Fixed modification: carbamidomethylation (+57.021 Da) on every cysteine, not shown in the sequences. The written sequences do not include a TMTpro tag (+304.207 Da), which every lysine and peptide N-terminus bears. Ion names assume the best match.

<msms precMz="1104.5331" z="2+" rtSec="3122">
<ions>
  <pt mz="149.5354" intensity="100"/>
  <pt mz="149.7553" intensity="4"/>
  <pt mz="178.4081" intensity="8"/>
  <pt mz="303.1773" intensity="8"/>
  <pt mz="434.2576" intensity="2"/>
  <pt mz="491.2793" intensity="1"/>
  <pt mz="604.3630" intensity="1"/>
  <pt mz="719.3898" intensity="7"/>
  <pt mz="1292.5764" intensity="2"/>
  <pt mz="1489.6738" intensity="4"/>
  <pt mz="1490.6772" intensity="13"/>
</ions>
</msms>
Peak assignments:
y2 +QR 303.1773
y11 1489.6738
b1 +E 434.2576
b2 +G 491.2793
b3 +I 604.3630
b4 +D 719.3898
Top candidate: EGIDPTPYYWYTDQR - probable
Mods: only the fixed ones
Molecular formula: C96[13C]7H143N21[15N]2O31
Precursor error: +0.9 ppm
Explained intensity: 16%
Backbone bonds with an ion: 5 of 14
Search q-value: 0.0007
Protein match: Asparagine--tRNA ligase, cytoplasmic (NARS1, O43776)
Protein positions: 492-506
Species: Homo sapiens
Precursor neutral mass: 2207.052 Da

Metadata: Organism of origin: Homo sapiens. The proteins underwent trypsin digestion. Spectra were acquired by HCD fragmentation; the instrument was Orbitrap Fusion Lumos.